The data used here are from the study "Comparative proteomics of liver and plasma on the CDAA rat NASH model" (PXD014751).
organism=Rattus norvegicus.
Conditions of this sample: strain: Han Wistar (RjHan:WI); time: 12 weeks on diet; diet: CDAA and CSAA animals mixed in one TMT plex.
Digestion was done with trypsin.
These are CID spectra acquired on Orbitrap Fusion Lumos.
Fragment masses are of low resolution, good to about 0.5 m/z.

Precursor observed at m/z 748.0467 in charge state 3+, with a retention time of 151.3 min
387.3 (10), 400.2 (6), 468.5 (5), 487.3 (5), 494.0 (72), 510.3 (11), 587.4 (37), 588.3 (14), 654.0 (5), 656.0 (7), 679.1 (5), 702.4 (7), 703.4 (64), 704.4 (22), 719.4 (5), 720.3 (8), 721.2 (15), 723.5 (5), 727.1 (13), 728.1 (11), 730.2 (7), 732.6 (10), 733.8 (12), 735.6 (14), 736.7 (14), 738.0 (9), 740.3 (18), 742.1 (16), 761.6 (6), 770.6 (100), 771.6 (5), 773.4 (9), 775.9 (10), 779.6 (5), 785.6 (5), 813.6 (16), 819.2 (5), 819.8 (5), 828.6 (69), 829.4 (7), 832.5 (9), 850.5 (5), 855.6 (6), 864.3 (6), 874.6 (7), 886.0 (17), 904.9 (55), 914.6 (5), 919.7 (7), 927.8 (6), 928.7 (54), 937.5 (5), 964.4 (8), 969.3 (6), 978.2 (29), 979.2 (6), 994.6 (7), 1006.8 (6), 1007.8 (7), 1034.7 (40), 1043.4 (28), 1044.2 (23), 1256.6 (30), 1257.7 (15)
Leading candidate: [TMT6plex]-GTVTDFSGFDGRADAEVLR
Estimated confidence: 0.99
Mods: a TMT 6/10/11-plex tag on the N-terminus | Molecular formula: C94[13C]4H153N26[15N]O33 | Explained intensity: 59% | Cleavages seen: 12 of 18 | Source protein: Annexin A5 (Anxa5, P14668) | Species: Rattus norvegicus | Measured neutral mass: 2241.118 Da | Residues whose order the peaks leave open: G1-V3, T4-D5, F9-D10, G11-R12, A15-E16
Ions assigned: 387.3 (y3), 587.4 (y5), 702.4 (y6), 773.4 (y7), 494.0 (y9²⁺), 770.6 (y14²⁺), 487.3 (b3), 703.4 (b5), 850.5 (b6), 937.5 (b7), 994.6 (b8), 1256.6 (b10), 735.6 (b12²⁺), 828.6 (b14²⁺), 928.7 (b16²⁺), 978.2 (b17²⁺), 1034.7 (b18²⁺), 832.5 (b6-H2O), 742.1 (parent-H2O³⁺), 704.4 (b5+i), 1257.7 (b10+i)